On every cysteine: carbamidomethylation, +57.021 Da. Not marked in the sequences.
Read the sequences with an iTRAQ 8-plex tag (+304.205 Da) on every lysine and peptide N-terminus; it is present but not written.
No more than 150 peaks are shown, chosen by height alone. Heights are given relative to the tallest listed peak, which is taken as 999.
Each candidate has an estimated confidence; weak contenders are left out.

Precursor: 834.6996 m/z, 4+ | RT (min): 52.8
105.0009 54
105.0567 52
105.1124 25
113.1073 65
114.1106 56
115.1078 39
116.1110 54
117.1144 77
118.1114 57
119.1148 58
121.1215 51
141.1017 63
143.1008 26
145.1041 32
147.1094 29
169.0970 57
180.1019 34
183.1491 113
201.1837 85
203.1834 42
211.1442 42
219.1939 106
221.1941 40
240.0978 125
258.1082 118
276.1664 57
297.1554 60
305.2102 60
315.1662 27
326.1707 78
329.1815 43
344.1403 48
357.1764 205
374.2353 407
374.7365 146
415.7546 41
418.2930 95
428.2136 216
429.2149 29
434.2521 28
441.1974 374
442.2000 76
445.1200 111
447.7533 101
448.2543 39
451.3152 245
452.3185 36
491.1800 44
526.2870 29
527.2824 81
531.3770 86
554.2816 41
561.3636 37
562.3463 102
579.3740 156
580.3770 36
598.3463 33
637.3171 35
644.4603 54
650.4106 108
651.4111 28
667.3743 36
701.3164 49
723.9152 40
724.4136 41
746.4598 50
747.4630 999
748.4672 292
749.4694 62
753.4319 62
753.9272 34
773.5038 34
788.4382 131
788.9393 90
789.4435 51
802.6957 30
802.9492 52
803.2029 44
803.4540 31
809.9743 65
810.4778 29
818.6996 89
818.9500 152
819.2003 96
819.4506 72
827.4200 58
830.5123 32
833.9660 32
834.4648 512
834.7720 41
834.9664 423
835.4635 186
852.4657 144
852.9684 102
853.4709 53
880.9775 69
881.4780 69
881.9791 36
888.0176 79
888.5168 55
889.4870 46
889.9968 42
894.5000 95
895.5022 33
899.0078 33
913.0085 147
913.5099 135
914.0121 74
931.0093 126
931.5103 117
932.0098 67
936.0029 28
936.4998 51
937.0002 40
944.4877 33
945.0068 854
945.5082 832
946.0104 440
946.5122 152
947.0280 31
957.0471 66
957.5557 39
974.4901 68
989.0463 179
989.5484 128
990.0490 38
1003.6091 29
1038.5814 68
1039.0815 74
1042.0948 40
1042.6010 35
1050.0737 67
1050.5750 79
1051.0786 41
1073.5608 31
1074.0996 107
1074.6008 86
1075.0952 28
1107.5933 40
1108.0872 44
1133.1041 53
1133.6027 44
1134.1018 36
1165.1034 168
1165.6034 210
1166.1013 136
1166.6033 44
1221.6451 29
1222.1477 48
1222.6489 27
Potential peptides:
* LLIEM(+15.99)EQRLEQGQPIDDLM(+15.99)PAQK | 99%
Chemical formula: C130[13C]14H243N37[15N]2O46S2; Monoisotopic mass: 3334.7726 Da; Error: -1.0 ppm; Matched intensity: 67%; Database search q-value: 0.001; Source protein: Creatine kinase B-type (Ckb, P07335); Location: 359-381; Precursor neutral mass: 3334.769 Da
Fragment annotation:
  451.3152 y1
  579.3740 y2
  650.4106 y3
  747.4630 y4
  374.2353 y4²⁺
  894.5000 y5
  447.7533 y5²⁺
  418.2930 b1
  531.3770 b2
  644.4603 b3
  773.5038 b4
  667.3743 b8²⁺
  723.9152 b9²⁺
  788.4382 b10²⁺
  852.4657 b11²⁺
  880.9775 b12²⁺
  945.0068 b13²⁺
  1050.0737 b15²⁺
  1107.5933 b16²⁺
  1165.1034 b17²⁺
  1221.6451 b18²⁺
  561.3636 y2-H2O
  562.3463 y2-NH3
  830.5123 y5-CH4SO
  415.7546 y5-CH4SO²⁺
  936.0029 b13-H2O²⁺
  936.4998 b13-NH3²⁺
  818.6996 parent-CH4SO⁴⁺
  141.1017 int(PA-CO)
  169.0970 int(PA)
  183.1491 int(PI-CO)
  211.1442 int(PI)
  240.0978 int(EQ-H2O)
  258.1082 int(EQ)
  297.1554 int(PAQ)
  326.1707 int(PID)
  344.1403 int(IDD)
  428.2136 int(LEQG)
  429.2149 int(LM(+15.99)PA)
  441.1974 int(PIDD)
  491.1800 int(DDLM(+15.99))
  554.2816 int(PIDDL)
  701.3164 int(PIDDLM(+15.99))
  305.2102 intact tag
  113.1073 reporter
  114.1106 reporter
  115.1078 reporter
  116.1110 reporter
  117.1144 reporter
  118.1114 reporter
  119.1148 reporter
  121.1215 reporter
  374.7365 y4²⁺ M+1
  442.2000 int(PIDD) M+1
  448.2543 y5²⁺ M+1
  452.3185 y1 M+1
  580.3770 y2 M+1
  651.4111 y3 M+1
  724.4136 b9²⁺ M+1
  748.4672 y4 M+1
  749.4694 y4 M+2
  788.9393 b10²⁺ M+1
  789.4435 b10²⁺ M+2
  818.9500 parent-CH4SO⁴⁺ M+1
  819.2003 parent-CH4SO⁴⁺ M+2
  819.4506 parent-CH4SO⁴⁺ M+3
  852.9684 b11²⁺ M+1
  853.4709 b11²⁺ M+2
  881.4780 b12²⁺ M+1
  881.9791 b12²⁺ M+2
  895.5022 y5 M+1
  937.0002 b13-NH3²⁺ M+1
  945.5082 b13²⁺ M+1
  946.0104 b13²⁺ M+2
  946.5122 b13²⁺ M+3
  1050.5750 b15²⁺ M+1
  1051.0786 b15²⁺ M+2
  1108.0872 b16²⁺ M+1
  1165.6034 b17²⁺ M+1
  1166.1013 b17²⁺ M+2
  1166.6033 b17²⁺ M+3
  1222.1477 b18²⁺ M+1
  1222.6489 b18²⁺ M+2

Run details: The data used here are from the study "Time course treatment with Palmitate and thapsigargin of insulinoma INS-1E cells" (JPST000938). Derived from Rattus rattus. Sample details: material: INS-1E insulinoma cells; strain: INS-1E. Proteolysis was carried out with trypsin. Fragmentation by HCD; spectra measured on LTQ Orbitrap Velos.